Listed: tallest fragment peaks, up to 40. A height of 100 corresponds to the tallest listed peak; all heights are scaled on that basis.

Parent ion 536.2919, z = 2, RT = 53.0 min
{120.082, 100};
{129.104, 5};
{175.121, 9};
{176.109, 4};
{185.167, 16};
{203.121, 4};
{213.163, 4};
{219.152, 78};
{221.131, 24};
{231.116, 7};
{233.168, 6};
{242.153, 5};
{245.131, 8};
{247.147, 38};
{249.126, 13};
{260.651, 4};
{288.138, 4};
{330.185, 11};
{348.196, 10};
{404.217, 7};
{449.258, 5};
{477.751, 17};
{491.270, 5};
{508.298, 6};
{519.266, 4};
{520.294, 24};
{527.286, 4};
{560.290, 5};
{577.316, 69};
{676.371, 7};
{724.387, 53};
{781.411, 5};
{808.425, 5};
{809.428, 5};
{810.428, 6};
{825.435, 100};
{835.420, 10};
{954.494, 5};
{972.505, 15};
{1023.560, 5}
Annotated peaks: 120.082 [imm. F] | 825.435 [y(7)] | 219.152 [a(2)] | 577.316 [y(5)] | 724.387 [y(6)] | 247.147 [b(2)] | 221.131 [internal FT-CO] | 520.294 [y(4)] | 477.751 [y(8)-H2O++] | 972.505 [y(8)] | 249.126 [internal FT] | 330.185 [b(3)-H2O] | 348.196 [b(3)] | 175.121 [y(1)] | 404.217 [y(7)-H2O++] | 231.116 [internal FT-H2O] | 560.290 [y(5)-NH3] | 954.494 [y(8)-H2O] | 260.651 [y(4)++] | 527.286 [parent-H2O++]
Best candidate: VFTFGPTFR (99%)
PTMs: none | Chemical formula: C53H74N12O12 | Error: +13.4 ppm | Cleavages seen: 6 of 8 | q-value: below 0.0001 | Observed mass: 1070.569 Da | Order taken from the database: P6-F8

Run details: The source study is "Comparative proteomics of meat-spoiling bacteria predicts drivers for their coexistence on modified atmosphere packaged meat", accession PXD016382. Experimental condition: material: bacterial cells; medium: meat simulation medium; time: exponential growth phase. The protease used was trypsin. The measurements used Q Exactive HF-X as the mass spectrometer and HCD for fragmentation.